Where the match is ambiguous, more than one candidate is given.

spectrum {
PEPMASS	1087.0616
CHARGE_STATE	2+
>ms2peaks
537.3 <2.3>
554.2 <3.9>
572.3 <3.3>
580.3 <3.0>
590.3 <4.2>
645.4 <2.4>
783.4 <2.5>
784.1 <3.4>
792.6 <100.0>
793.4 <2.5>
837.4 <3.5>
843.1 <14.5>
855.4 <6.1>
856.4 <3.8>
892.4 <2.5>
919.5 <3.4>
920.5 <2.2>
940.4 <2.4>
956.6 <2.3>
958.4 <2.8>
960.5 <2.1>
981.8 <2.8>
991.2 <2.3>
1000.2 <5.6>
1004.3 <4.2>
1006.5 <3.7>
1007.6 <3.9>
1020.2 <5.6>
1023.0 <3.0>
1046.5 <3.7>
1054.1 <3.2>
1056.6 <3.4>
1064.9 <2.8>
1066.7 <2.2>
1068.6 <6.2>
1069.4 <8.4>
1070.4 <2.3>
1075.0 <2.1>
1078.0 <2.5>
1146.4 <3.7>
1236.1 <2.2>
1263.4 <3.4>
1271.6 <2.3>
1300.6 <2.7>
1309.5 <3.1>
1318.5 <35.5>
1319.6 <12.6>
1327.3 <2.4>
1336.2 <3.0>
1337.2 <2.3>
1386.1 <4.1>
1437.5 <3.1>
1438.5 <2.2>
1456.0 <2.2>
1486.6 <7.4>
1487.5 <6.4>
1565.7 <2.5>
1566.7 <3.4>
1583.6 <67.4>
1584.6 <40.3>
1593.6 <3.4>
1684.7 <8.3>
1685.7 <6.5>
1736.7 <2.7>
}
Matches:
1. SSSQVTPPAPSQSPLEAAYKK (very strong)
Precursor mass error: +1.1 ppm
Intensity explained: 72%
Bonds covered: 8 of 20
Source protein: ATP synthase subunit b (BEMITA_LOCUS9379, A0A9P0F666)
Organism: Bemisia tabaci
Termini: one end was not made by the enzyme
Stretches of unproven order: S1-Q4, P8-A9, P10-Q12, P14-E16, A17-K21
Peaks accounted for: 580.3 y(5), 919.5 y(8), 1006.5 y(9), 1318.5 y(12), 1486.6 y(14), 1583.6 y(15), 792.6 y(15)^2, 1684.7 y(16), 843.1 y(16)^2, 892.4 y(17)^2, 855.4 b(9), 1593.6 b(16), 1300.6 y(12)-H2O, 1566.7 y(15)-NH3, 572.3 b(6)-H2O, 837.4 b(9)-H2O, 1078.0 precursor-H2O^2, 856.4 b(9)+i, 920.5 y(8)+i, 1319.6 y(12)+i, 1487.5 y(14)+i, 1584.6 y(15)+i, 1685.7 y(16)+i

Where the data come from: Taxonomy: Bemisia tabaci. Recorded for this sample: material: whole adult insects; medium: cotton seedlings. Protein cleavage by trypsin. MS used: LTQ Orbitrap Velos. Fragments were measured at unit resolution, so match them within 0.5 m/z.